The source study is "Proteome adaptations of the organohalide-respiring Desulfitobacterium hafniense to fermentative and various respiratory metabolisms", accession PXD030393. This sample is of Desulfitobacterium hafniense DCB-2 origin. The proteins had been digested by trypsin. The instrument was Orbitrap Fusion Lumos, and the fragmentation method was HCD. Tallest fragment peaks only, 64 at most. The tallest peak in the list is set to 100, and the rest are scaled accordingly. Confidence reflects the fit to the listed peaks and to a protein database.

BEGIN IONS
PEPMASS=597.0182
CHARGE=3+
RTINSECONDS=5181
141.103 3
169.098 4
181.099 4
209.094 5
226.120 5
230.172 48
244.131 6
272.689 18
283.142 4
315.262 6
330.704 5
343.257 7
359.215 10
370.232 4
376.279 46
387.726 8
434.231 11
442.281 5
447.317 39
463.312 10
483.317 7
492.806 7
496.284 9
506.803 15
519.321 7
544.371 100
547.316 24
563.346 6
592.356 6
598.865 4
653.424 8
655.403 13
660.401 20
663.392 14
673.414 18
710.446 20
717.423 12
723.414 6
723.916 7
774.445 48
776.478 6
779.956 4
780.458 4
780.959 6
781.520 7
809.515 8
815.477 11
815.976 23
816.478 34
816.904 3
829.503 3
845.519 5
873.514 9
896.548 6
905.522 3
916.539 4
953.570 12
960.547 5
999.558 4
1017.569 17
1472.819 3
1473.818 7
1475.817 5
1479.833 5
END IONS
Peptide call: [+229.1629]-GM[+15.9949]LLGGVSGVEPAK[+229.1629] [very strong, 99%]
PTMs: a TMT 6/10/11-plex tag on the N-terminus, oxidation on M2 and a TMT 6/10/11-plex tag on K14
Elemental formula: C73[13C]8H139N17[15N]2O23S
Calculated monoisotopic mass: 1788.0221 Da
Precursor mass error: +6.0 ppm
Matched intensity: 67%
Bond coverage: 12 of 13
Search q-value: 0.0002
Protein's organism: Desulfitobacterium hafniense
Observed mass: 1788.033 Da
Assignments: 141.10 int PA-CO, 169.10 int PA, 226.12 int GVS-H2O, 230.17 whole tag, 244.13 int GVS, 272.69 y3 2+, 370.23 b2-CH4SO, 376.28 y1, 434.23 b2, 447.32 y2, 483.32 b3-CH4SO, 519.32 a3, 544.37 y3, 547.32 b3, 653.42 b5-CH4SO, 655.40 y4-H2O, 660.40 b4, 673.41 y4, 710.45 b6-CH4SO, 717.42 b5, 774.45 b6, 809.52 b7-CH4SO, 829.50 y6, 845.52 a7, 873.51 b7, 896.55 b8-CH4SO, 916.54 y7, 953.57 b9-CH4SO, 960.55 b8, 999.56 b9-H2O, 1017.57 b9